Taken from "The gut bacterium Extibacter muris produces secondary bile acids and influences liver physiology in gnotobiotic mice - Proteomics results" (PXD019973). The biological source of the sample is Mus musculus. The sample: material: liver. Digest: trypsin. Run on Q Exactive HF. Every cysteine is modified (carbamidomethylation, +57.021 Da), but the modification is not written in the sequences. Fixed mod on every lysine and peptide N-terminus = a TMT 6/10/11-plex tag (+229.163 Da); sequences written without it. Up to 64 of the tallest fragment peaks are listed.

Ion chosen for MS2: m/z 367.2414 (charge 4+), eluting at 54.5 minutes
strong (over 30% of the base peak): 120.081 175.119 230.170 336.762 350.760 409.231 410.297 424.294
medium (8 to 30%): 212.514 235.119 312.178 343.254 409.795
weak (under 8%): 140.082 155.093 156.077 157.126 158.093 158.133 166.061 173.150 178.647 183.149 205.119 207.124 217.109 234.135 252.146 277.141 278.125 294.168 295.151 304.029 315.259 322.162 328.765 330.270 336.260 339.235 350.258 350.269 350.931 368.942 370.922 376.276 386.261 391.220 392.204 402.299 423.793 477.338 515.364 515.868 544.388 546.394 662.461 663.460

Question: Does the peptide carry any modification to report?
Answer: No, none to report.

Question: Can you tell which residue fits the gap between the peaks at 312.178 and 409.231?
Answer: The two peaks differ by 97.053; this matches proline (P), residue mass 97.053.

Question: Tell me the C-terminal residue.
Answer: Arginine, written R.

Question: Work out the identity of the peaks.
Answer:
* 120.08 = immonium F
* 158.09 = y1-NH3
* 175.12 = y1
* 205.12 = y3 2+
* 207.12 = internal PH-CO
* 230.17 = tag ion
* 235.12 = internal PH
* 294.17 = y2-H2O
* 295.15 = y2-NH3
* 312.18 = y2
* 315.26 = a1
* 343.25 = b1
* 350.76 = b2 2+
* 391.22 = y3-H2O
* 392.20 = y3-NH3
* 409.23 = y3
* 424.29 = b3 2+

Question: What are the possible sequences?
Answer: IKFPLPHR [firm]